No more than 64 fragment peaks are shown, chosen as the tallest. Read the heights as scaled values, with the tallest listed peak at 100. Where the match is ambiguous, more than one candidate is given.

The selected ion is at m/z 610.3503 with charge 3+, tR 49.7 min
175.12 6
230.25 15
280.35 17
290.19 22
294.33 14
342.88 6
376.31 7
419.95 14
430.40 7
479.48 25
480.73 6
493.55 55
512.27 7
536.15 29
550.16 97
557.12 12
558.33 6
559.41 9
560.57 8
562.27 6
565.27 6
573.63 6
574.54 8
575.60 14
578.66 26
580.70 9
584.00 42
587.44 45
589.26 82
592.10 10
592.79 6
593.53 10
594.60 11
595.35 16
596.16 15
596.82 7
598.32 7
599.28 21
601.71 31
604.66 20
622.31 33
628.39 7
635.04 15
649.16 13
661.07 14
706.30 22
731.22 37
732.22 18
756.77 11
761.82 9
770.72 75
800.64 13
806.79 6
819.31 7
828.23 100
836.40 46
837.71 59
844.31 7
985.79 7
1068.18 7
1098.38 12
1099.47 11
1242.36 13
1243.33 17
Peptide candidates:
- [TMT6plex]-K[TMT6plex]PPGFLPTNEDR - almost certain, 99%
Mods: a TMT 6/10/11-plex tag on the N-terminus and a TMT 6/10/11-plex tag on K1
Elemental formula: C77[13C]8H135N19[15N]2O23
Calculated mass: 1828.0249 Da
Error: +2.3 ppm
Bonds covered: 10 of 11
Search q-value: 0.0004
Protein match: Sodium/iodide cotransporter (SLC5A5, Q92911)
Neutral mass: 1828.029 Da
Order not shown by the fragments: P3-G4
Labelled peaks:
mz,ion
175.12,y1
290.19,y2
731.22,y6
844.31,y7
573.63,y10 2+
587.44,b1
294.33,b1 2+
342.88,b2 2+
419.95,b4 2+
985.79,b5
493.55,b5 2+
550.16,b6 2+
598.32,b7 2+
649.16,b8 2+
706.30,b9 2+
770.72,b10 2+
828.23,b11 2+
559.41,a1
604.66,precursor-H2O 3+
732.22,y6 iso1

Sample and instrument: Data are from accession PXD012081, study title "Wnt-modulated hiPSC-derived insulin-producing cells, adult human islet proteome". The sample under study is from Homo sapiens. Conditions of this sample: run type: fraction series; material: hiPSC-derived pancreatic endocrine cells and adult pancreatic islets (mixed in TMT pool); extract: basic pH reversed-phase peptide fraction. The enzyme used for digestion was trypsin. Fragmentation: CID; instrument: Orbitrap Fusion. MS2 resolution: low (0.5 m/z tolerance).